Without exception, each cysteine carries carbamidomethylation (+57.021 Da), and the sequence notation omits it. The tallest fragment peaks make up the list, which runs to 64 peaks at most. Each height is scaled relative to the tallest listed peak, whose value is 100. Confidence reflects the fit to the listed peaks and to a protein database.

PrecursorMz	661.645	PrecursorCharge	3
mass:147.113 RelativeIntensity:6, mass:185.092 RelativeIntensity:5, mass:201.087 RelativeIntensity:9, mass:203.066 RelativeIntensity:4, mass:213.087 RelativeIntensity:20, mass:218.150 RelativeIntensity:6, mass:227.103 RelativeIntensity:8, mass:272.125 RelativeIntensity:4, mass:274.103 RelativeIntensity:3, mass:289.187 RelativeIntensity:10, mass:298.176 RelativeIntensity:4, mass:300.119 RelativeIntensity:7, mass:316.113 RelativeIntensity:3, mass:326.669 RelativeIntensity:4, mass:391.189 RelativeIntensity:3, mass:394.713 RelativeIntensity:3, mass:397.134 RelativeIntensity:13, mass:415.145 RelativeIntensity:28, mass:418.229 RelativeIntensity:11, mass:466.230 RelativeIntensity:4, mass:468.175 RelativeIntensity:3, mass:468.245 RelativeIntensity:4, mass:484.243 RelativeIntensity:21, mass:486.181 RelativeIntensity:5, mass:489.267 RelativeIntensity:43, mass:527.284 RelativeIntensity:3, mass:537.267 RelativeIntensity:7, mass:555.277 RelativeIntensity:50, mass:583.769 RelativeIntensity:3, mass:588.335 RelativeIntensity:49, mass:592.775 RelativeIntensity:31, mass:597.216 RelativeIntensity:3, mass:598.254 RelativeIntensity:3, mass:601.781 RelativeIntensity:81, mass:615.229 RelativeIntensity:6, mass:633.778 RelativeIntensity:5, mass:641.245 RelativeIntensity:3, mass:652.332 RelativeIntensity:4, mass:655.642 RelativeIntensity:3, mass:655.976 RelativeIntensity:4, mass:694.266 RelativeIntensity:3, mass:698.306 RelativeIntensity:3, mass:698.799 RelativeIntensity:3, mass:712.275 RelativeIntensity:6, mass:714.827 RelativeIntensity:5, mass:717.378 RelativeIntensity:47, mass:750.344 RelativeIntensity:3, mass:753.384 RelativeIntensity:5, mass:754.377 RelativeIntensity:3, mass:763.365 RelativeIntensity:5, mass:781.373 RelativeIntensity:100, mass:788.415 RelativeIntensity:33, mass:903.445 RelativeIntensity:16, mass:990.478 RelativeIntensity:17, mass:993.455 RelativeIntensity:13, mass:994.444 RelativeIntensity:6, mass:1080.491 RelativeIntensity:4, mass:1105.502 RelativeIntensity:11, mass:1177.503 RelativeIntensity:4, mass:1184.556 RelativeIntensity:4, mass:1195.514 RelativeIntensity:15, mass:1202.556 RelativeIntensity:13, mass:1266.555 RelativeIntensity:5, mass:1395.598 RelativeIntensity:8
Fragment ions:
y1 147.113
y2 218.150
y3 289.187
y4 418.229
y5 489.267
y6 588.335
y7 717.378
y8 788.415
y8 2+ 394.713
y9 903.445
y10 990.478
y11 1105.502
y12 1202.556
y12 2+ 601.781
y14 2+ 714.827
y15 2+ 750.344
b2 185.092
b3 298.176
b5 484.243
b6 555.277
b7 652.332
b8 781.373
b10 993.455
b11 1080.491
b12 1195.514
b13 1266.555
b14 1395.598
y12-H2O 2+ 592.775
b5-H2O 466.230
b6-H2O 537.267
b8-H2O 763.365
b12-H2O 1177.503
a6 527.284
precursor-H2O 3+ 655.642
int(EA) 201.087
int(DS) 203.066
int(PD) 213.087
int(PE) 227.103
int(AEA) 272.125
int(SDA) 274.103
int(PDS) 300.119
int(DAE) 316.113
int(PDSD) 415.145
int(PLGEA) 468.245
int(PDSDA) 486.181
int(PDSDAE) 615.229
int(PEPDSD) 641.245
precursor-H2O 3+ isotope 655.976
Proposed sequence: SPLGEAPEPDSDAEVAEAAK (0.90); or PSLGEAPEPDSDAEVAEAAK (0.05)
The peaks leave doubt about the order of one residue pair.
PTMs: none | Explained intensity: 92% | Bonds covered: 17 of 19 | Taxon: Homo sapiens | Observed mass: 1981.913 Da | Order not shown by the fragments: S1-P2, G4-E5

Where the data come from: Sample: Homo sapiens. The protein sample was treated with trypsin for digestion. Note that fragmentation was by HCD.